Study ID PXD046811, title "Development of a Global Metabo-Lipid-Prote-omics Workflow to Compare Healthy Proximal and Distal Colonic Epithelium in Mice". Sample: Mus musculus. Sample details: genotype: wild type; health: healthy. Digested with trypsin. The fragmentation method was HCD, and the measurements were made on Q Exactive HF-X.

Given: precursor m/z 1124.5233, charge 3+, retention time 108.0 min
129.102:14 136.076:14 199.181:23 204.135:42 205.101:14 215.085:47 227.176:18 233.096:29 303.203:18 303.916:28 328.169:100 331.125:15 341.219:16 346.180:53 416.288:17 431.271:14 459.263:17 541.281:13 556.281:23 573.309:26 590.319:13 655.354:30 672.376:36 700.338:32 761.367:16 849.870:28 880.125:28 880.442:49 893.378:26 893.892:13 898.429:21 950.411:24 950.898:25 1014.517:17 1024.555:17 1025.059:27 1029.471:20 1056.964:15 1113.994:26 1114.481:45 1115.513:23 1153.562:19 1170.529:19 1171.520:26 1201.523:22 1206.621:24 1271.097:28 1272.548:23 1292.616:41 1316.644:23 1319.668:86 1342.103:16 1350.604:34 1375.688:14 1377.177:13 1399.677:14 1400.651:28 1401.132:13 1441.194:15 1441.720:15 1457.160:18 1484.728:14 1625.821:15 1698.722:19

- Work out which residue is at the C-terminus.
  The residue is lysine (K).

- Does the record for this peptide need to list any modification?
  Yes. On the peptide: carbamidomethylation on C7.

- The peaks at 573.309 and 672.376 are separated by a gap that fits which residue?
  Taking the difference yields 99.067, in agreement with valine (V), residue mass 99.068.

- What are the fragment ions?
  204.135: y2+ +GK; 303.203: y3+ +V; 416.288: y4+ +L; 761.367: y7+ +DDD; 898.429: y8+ +H; 1029.471: y9+ +M; 1201.523: y11+ +GD; 1272.548: y12+ +A; 1698.722: y16+; 849.870: y16++; 893.378: y17++ +S; 950.411: y18++ +N; 1056.964: y20++ +NV; 1113.994: y21++ +N; 1170.529: y22++ +I; 1350.604: y25++ +C[Carbamidomethyl]SL; 1457.160: y27++ +NV; 233.096: b2+ +MT; 346.180: b3+ +L; 459.263: b4+ +L; 573.309: b5+ +N; 672.376: b6+ +V; 129.102: y1-H2O+; 215.085: b2-H2O+; 328.169: b3-H2O+; 556.281: b5-NH3+; 655.354: b6-NH3+; 1014.517: b9-H2O+; 205.101: a2+; 431.271: a4+; 199.181: internal-LL-CO; 227.176: internal-LL; 341.219: internal-LLN

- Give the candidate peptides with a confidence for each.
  {"MTLLNVC[Carbamidomethyl]SLINNVNSPAEEAGDMHDDDLVGK": "secure, 99%"}

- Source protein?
  Neurotensin/neuromedin N (Nts, Q9D3P9), residues 55 to 85.

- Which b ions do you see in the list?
  b2, b3, b4, b5 and b6.

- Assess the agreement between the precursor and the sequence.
  The calculated value is m/z 1124.5233, and the resulting error is 0.0 ppm.

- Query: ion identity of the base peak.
  The peak at m/z 328.169 belongs to b3-H2O+, i.e. the first 3 residues (MTL), charge 1+ after loss of water.